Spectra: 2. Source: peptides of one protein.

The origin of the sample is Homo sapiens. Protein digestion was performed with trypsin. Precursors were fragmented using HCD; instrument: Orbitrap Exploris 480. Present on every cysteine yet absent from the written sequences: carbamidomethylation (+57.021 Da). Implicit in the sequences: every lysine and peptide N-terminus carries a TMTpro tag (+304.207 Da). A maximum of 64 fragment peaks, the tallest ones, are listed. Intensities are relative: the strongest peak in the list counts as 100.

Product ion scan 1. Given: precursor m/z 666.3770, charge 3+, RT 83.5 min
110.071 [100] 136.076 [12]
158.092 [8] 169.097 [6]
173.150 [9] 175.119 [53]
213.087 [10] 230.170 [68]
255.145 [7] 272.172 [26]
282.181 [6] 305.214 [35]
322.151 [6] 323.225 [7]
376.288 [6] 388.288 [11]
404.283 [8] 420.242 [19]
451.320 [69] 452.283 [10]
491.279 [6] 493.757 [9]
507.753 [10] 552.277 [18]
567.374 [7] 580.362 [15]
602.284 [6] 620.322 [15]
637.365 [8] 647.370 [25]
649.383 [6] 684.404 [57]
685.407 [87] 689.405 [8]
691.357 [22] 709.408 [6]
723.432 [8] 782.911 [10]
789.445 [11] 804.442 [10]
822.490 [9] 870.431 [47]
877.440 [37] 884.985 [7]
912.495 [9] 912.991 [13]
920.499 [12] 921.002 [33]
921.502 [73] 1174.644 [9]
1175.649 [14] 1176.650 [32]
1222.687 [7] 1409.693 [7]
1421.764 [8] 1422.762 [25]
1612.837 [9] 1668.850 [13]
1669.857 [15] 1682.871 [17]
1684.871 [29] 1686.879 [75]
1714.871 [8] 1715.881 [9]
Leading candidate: DAEALSQRLEEK
Confidence: confident
Peak identities: 305.214 [intact tag], 420.242 [b1], 451.320 [y1], 491.279 [b2], 580.362 [y2], 620.322 [b3], 689.405 [y9++], 691.357 [b4], 709.408 [y3], 789.445 [y11++], 804.442 [b5], 822.490 [y4], 1176.650 [y7-NH3]

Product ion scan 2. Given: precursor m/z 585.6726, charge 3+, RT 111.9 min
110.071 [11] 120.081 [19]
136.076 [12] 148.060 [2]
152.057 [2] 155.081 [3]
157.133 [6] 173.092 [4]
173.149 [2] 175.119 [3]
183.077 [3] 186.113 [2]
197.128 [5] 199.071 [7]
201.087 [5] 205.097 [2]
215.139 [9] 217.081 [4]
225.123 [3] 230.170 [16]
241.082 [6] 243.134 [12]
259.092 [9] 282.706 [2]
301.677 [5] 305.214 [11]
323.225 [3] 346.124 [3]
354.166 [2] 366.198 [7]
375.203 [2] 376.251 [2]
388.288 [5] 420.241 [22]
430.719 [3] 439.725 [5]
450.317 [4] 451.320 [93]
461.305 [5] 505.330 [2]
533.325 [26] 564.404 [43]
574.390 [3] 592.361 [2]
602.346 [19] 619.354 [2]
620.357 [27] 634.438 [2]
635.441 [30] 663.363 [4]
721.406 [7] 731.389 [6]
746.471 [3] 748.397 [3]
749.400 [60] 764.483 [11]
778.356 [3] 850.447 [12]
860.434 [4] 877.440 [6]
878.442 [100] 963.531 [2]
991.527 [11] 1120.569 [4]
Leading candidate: DLSEELEALK
Confidence: confident
Peak identities: 173.092 [int EA-CO], 183.077 [int EA-H2O], 199.071 [int SE-H2O], 201.087 [int EA], 215.139 [int EL-CO], 217.081 [int SE], 225.123 [int EL-H2O], 241.082 [int EE-H2O], 243.134 [int EL], 259.092 [int EE], 282.706 [y2++], 305.214 [intact tag], 346.124 [int SEE], 420.241 [b1], 451.320 [y1], 505.330 [a2], 533.325 [b2], 564.404 [y2], 592.361 [a3], 602.346 [b3-H2O], 620.357 [b3], 635.441 [y3], 721.406 [a4], 731.389 [b4-H2O], 746.471 [y4-H2O], 749.400 [b4], 764.483 [y4], 850.447 [a5], 860.434 [b5-H2O], 878.442 [b5], 963.531 [a6], 991.527 [b6], 1120.569 [b7]

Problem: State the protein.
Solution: Myosin-10 (MYH10, P35580).